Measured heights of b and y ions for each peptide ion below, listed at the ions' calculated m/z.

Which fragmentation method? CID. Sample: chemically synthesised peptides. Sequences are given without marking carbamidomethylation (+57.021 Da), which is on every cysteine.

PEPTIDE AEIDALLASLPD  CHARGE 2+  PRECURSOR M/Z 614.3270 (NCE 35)
201.087 15 b2
231.098 724 y2
314.171 27 b3
344.182 89 y3
429.198 163 b4
431.214 178 y4
500.235 270 b5
502.251 999 y5
615.335 13 y6
726.403 966 b7
728.419 177 y7
797.440 445 b8
799.456 63 y8
884.472 182 b9
914.483 59 y9
997.556 216 b10
1027.567 32 y10
1094.609 35 b11

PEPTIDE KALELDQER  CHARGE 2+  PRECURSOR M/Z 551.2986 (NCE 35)
175.119 109 y1
200.139 65 b2
274.127 3 y4++
278.179 35 b5++
304.162 35 y2
313.223 81 b3
395.190 4 y6++
399.721 6 b7++
432.220 772 y3
442.266 110 b4
451.733 25 y7++
464.243 15 b8++
487.251 23 y8++
547.247 53 y4
555.350 15 b5
660.331 672 y5
670.377 466 b6
789.374 527 y6
798.436 39 b7
902.458 853 y7
927.478 234 b8
973.495 999 y8

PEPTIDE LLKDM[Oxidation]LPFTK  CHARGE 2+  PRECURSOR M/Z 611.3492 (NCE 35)
227.175 45 b2
248.160 42 y2
303.186 2 y5++
309.170 4 b5++
355.270 25 b3
395.229 27 y3
414.238 4 b7++
434.218 9 y7++
470.297 131 b4
487.773 11 b8++
492.282 353 y4
498.265 999 y8++
538.296 35 b9++
554.807 338 y9++
605.366 37 y5
617.333 28 b5
730.417 208 b6
752.401 157 y6
827.470 21 b7
867.428 534 y7
974.538 72 b8
995.523 327 y8
1075.586 90 b9
1108.607 9 y9

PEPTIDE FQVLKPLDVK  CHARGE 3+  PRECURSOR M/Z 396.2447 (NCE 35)
147.113 15 y1
181.108 1 y3++
237.650 1 y4++
246.181 162 y2
276.134 236 b2
286.176 113 y5++
350.224 49 y6++
357.221 6 b6++
361.208 10 y3
375.203 90 b3
406.766 83 y7++
413.763 2 b7++
456.300 999 y8++
471.276 98 b8++
474.292 12 y4
488.287 34 b4
520.329 78 y9++
520.811 65 b9++
571.345 136 y5
616.382 8 b5
699.440 27 y6
713.434 1 b6
812.524 3 y7
826.519 1 b7
911.592 1 y8
941.545 2 b8

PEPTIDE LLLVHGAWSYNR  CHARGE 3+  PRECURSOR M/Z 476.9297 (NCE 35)
175.119 41 y1
226.616 3 y3++
227.175 92 b2
270.132 12 y4++
289.162 13 y2
317.208 1 b6++
340.259 10 b3
352.726 11 b7++
363.172 19 y5++
398.690 4 y6++
427.201 5 y7++
439.328 12 b4
445.766 40 b8++
452.225 22 y3
489.282 6 b9++
495.731 37 y8++
539.257 37 y4
545.265 70 y9++
570.814 5 b10++
576.387 3 b5
601.807 999 y10++
633.408 2 b6
658.349 109 y11++
704.445 14 b7
725.337 18 y5
796.374 1 y6
853.395 8 y7
890.525 6 b8
977.557 2 b9

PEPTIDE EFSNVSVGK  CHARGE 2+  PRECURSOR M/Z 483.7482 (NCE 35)
147.113 13 y1
204.134 273 y2
277.118 46 b2
302.177 10 y6++
303.203 108 y3
345.693 87 y7++
364.150 9 b3
390.235 999 y4
419.227 3 y8++
478.193 4 b4
489.303 106 y5
577.262 9 b5
603.346 56 y6
664.294 8 b6
690.378 127 y7
763.362 14 b7
820.384 59 b8

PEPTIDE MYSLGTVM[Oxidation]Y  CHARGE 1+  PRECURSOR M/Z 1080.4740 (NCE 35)
329.117 265 y2
382.143 38 b3
428.185 229 y3
495.227 40 b4
529.233 132 y4
552.249 178 b5
586.254 352 y5
653.296 212 b6
699.338 975 y6
752.365 763 b7
786.370 999 y7
899.400 797 b8
949.434 68 y8

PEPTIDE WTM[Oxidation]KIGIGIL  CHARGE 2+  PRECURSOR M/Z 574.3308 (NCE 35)
245.186 89 y2
288.134 142 b2
302.207 102 y3
357.250 6 y7++
415.292 109 y4
423.731 12 b7++
435.170 86 b3
452.241 266 b8++
472.313 98 y5
508.784 999 b9++
563.265 126 b4
585.397 38 y6
676.349 102 b5
713.492 157 y7
733.370 33 b6
846.454 238 b7
860.527 361 y8
903.476 246 b8
961.575 115 y9
1016.560 117 b9

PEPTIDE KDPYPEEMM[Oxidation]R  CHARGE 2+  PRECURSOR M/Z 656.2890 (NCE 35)
244.129 171 b2
301.153 8 b5++
322.154 10 y2
341.182 58 b3
356.144 16 y5++
404.670 163 y6++
430.195 381 b7++
453.195 56 y3
486.202 176 y7++
504.245 179 b4
534.728 348 y8++
569.233 33 b9++
582.237 79 y4
592.242 396 y9++
601.298 29 b5
711.280 34 y5
730.341 35 b6
808.333 952 y6
859.383 45 b7
971.396 56 y7
990.424 8 b8
1068.449 999 y8
1137.459 22 b9
1183.476 209 y9

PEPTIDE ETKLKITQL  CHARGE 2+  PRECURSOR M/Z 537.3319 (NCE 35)
231.098 35 b2
260.160 103 y2
357.231 6 b6++
358.239 1 y6++
359.193 26 b3
361.208 170 y3
422.287 337 y7++
471.785 371 b8++
472.277 371 b4
472.811 999 y8++
474.292 103 y4
600.372 40 b5
602.387 282 y5
713.456 85 b6
715.471 289 y6
814.503 74 b7
843.566 83 y7
942.562 20 b8
944.614 2 y8

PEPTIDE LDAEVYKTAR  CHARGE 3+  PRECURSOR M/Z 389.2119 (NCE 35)
174.106 2 y3++
175.119 3 y1
229.118 143 b2
238.153 8 y4++
246.156 2 y2
300.155 10 b3
319.685 9 y5++
347.204 37 y3
369.219 42 y6++
410.216 1 b7++
429.198 7 b4
433.740 34 y7++
460.740 7 b8++
469.259 999 y8++
475.299 8 y4
526.772 639 y9++
638.362 7 y5
691.330 2 b6
737.430 4 y6
819.425 1 b7